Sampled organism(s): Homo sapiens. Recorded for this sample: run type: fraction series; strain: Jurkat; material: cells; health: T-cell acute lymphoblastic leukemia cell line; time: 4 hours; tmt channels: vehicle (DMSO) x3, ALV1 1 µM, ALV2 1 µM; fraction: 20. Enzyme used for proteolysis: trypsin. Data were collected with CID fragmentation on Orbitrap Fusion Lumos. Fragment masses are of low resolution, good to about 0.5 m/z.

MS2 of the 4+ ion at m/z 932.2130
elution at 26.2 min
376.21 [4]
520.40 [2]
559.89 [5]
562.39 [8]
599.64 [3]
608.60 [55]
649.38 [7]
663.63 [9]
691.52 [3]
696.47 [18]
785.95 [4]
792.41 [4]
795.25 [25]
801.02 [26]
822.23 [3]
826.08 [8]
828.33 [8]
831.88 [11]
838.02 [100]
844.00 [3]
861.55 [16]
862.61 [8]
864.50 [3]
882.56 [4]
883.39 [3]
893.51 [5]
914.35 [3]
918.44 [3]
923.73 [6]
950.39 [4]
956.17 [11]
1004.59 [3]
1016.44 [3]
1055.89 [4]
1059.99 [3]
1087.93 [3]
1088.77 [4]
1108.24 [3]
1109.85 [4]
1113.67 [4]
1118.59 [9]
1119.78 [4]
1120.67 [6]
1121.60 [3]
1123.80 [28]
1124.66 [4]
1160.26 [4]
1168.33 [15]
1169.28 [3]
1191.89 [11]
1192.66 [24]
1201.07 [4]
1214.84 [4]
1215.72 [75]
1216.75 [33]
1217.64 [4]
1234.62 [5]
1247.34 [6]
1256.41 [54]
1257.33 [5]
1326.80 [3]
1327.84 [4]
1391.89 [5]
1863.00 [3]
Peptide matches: {"(tmt)-SAPSSSDSATRDPSTSVPASGAHQPPQTTEGEK(tmt)": "99%"}
Theoretical neutral mass: 3724.8182 Da
Precursor mass error: +1.3 ppm
Backbone bonds with an ion: 14 of 32
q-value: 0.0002
Source protein: Serine/threonine-protein phosphatase 6 regulatory subunit 1 (PPP6R1, Q9UPN7)
Marked peaks: 376.21 y1, 559.89 y8++, 562.39 y3, 608.60 y9++, 663.63 y10-H2O++, 691.52 y4, 696.47 b12++, 792.41 y5, 795.25 b23+++, 831.88 b24-H2O+++, 838.02 b24+++, 861.55 b7, 862.61 b7 isotope, 882.56 b16++, 893.51 y6, 956.17 y26+++, 1004.59 y7-NH3, 1118.59 y8, 1120.67 b10, 1121.60 b10 isotope, 1123.80 b22++, 1168.33 y21++, 1191.89 b23++, 1215.72 y9, 1216.75 y9 isotope, 1247.34 b24-H2O++, 1256.41 b24++, 1326.80 y10-NH3, 1391.89 b12, 1863.00 b17